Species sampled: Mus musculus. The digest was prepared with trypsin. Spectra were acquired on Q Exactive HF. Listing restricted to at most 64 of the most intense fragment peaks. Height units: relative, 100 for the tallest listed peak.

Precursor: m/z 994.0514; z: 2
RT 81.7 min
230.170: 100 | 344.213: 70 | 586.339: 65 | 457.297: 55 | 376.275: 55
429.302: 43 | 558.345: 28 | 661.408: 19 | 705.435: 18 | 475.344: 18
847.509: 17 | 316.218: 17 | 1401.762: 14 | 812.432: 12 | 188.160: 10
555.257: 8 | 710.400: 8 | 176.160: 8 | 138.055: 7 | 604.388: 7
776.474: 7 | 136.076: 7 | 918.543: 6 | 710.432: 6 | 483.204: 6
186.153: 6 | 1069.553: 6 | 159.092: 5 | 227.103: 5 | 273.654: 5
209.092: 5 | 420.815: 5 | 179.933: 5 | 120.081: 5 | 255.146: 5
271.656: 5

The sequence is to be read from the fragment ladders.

Since the precursor at m/z 994.0514 has charge 2+, its neutral mass is 1986.088 Da.

y-ion ladder, read starting at the C-terminus, from H2O plus a proton (19.018):
y1 376.275: +357.257 = K(+229.16)
y2 475.344: +99.069 = V
y3 604.388: +129.044 = E
y4 705.435: +101.047 = T
y5 776.474: +71.039 = A
y6 847.509: +71.035 = A
y7 918.543: +71.034 = A
y? 1401.762: +483.219 = residues not identified by this step
Step from the last y ion to MH+: 585.33 = residues not identified by this step

With a proton (1.007) as the starting point, the b ladder from the N-terminus reads:
b1 344.213: +343.206 = N with the terminal +229.16
b2 457.297: +113.084 = L/I
b3 586.339: +129.042 = E
b5 812.432: +226.093 = maybe E + P; order not shown
b7 1069.553: +257.121 = maybe A + W, or E + Q; order not shown

From these steps alone: [+229.1629]-NLE[gap 226.093][gap 257.121]AAATEVK[+229.1629]. Read L as L or I.

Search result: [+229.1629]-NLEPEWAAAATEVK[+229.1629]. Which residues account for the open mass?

226.093: PE, 226.095 by calculation
257.121: WA, 257.116 by calculation
Peptide mass: 1986.083 Da (calculated).

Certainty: 99%
Ions assigned:
* 159.092 = W immonium
* 209.092 = internal-EP-H2O
* 227.103 = internal-EP
* 230.170 = tag ion
* 316.218 = a1
* 344.213 = b1
* 376.275 = y1
* 429.302 = a2
* 457.297 = b2
* 475.344 = y2
* 555.257 = internal-PEWAA
* 558.345 = a3
* 586.339 = b3
* 604.388 = y3
* 705.435 = y4
* 776.474 = y5
* 812.432 = b5
* 847.509 = y6
* 918.543 = y7
* 1069.553 = b7
* 1401.762 = y11